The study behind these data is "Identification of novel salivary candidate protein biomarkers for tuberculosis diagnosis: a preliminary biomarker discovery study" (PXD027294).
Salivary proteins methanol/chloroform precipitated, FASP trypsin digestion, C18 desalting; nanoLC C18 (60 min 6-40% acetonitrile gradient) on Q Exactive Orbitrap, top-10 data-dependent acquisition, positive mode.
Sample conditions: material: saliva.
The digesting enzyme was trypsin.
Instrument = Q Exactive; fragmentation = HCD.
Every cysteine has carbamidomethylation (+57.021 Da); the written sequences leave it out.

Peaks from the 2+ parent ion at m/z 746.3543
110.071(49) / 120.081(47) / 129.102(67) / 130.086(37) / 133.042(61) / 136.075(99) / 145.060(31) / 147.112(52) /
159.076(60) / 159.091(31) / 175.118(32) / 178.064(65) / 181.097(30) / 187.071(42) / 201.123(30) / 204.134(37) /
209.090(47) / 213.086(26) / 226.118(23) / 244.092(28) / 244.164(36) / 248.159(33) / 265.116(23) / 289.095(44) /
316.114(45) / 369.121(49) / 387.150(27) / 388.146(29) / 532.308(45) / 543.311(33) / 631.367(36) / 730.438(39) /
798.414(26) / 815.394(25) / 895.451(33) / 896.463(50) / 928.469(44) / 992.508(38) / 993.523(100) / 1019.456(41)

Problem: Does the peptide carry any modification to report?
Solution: None.

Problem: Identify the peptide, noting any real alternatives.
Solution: SGENCDVVVNTLGK 90%

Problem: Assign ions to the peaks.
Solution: 147.112 = y1 | 204.134 = y2 | 532.308 = y5 | 631.367 = y6 | 730.438 = y7 | 145.060 = b2 | 388.146 = b4 | 129.102 = y1-H2O | 130.086 = y1-NH3 | 133.042 = immonium C(cam)

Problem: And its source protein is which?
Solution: Polymeric immunoglobulin receptor (PIGR, P01833), residues 275 to 288.

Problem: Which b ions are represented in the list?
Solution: b2 and b4.